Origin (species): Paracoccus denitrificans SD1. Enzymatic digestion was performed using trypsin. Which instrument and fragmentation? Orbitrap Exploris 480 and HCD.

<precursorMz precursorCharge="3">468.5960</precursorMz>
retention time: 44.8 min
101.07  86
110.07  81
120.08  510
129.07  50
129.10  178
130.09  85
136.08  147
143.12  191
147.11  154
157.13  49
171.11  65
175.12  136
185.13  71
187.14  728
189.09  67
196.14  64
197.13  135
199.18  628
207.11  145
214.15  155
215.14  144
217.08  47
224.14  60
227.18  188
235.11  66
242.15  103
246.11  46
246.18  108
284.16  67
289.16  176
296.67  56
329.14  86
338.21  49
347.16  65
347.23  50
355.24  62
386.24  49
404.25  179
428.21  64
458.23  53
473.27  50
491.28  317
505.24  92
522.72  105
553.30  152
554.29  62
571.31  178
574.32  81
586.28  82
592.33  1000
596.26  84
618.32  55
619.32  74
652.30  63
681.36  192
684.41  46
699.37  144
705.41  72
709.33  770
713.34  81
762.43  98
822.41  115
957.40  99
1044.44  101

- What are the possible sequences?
  * QILTDAGITSGTVK | 0.99

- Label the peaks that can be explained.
  y1 (147.11) | y2 (246.18) | y3 (347.23) | y4 (404.25) | y5 (491.28) | y6 (592.33) | y6^2 (296.67) | y7 (705.41) | y8 (762.43) | b2 (242.15) | b3 (355.24) | b5 (571.31) | b7 (699.37) | y1-H2O (129.10) | y1-NH3 (130.09) | y4-H2O (386.24) | y5-H2O (473.27) | y6-H2O (574.32) | b2-H2O (224.14) | b3-NH3 (338.21) | b5-H2O (553.30) | b7-H2O (681.36) | a1 (101.07) | a2 (214.15) | internal TSG (246.11) | internal TSGT (347.16)

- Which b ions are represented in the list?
  b2, b3, b5 and b7.